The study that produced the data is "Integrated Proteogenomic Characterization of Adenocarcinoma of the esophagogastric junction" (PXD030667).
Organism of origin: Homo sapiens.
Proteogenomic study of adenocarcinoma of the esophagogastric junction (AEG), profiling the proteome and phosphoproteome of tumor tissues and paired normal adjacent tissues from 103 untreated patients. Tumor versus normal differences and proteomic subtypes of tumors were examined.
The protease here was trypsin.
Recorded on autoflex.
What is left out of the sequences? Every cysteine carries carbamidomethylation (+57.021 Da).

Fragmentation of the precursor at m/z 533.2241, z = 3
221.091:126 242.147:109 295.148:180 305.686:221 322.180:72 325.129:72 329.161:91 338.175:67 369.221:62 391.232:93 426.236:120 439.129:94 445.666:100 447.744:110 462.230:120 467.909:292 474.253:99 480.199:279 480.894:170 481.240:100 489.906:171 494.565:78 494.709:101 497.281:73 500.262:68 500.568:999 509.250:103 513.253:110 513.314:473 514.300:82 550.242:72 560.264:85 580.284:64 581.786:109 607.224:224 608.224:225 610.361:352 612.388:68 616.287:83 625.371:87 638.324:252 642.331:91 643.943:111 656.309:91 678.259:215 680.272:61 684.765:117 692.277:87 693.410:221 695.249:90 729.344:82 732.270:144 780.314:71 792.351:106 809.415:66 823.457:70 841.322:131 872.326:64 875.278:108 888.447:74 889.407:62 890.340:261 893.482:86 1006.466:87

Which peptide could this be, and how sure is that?
DRS[Phospho]PAAET[Phospho]PPLQR (confidence 99%)

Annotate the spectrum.
513.314 y4
610.361 y5
305.686 y5++
580.284 y10++
439.129 b3
607.224 b5
678.259 b6
693.410 y6-H3PO4
893.482 y8-H3PO4
509.250 b5-H3PO4
890.340 b8-H3PO4
445.666 b8-H3PO4++
500.568 precursor-H3PO4+++

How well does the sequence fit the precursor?
A theoretical m/z of 533.2306 puts the error at -12.1 ppm.

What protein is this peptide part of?
Epidermal growth factor receptor kinase substrate 8-like protein 1 (EPS8L1, Q8TE68), residues 180 to 192.

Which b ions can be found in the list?
b3, b5 and b6.

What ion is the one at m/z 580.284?
For m/z 580.284, the assignment is y10++: the last 10 residues (PAAETPPLQR), charge 2+.